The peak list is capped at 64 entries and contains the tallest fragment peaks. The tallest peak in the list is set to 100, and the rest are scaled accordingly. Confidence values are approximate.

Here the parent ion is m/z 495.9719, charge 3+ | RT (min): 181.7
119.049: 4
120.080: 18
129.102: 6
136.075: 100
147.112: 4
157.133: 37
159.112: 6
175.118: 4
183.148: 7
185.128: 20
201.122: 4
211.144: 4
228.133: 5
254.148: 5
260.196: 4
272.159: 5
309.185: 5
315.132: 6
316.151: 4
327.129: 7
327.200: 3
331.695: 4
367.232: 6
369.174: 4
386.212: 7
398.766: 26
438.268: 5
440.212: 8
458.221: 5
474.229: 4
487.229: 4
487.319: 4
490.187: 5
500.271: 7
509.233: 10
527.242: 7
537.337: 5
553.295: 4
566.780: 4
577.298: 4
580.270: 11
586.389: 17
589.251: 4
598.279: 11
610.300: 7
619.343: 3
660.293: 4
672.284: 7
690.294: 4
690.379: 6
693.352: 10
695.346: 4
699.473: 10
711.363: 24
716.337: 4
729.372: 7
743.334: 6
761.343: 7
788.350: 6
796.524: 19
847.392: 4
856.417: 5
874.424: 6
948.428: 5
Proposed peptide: IKETFAPLVQVLK
Probability correct: 99%
Mods: none | Formula: C71H120N16O18 | Precursor mass error: -1.9 ppm | Cleavages seen: 7 of 12 | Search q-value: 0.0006 | Precursor neutral mass: 1484.894 Da
Interpreted peaks: [(120.080, "imm F"), (129.102, "y1-H2O"), (147.112, "y1"), (260.196, "y2"), (398.766, "y7^2+"), (487.319, "y4"), (586.389, "y5"), (619.343, "b5"), (690.379, "b6"), (699.473, "y6"), (796.524, "y7")]

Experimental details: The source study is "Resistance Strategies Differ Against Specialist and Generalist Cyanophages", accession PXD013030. Enzymatic digestion was performed using trypsin. Fragment spectra were generated by HCD and measured on Q Exactive.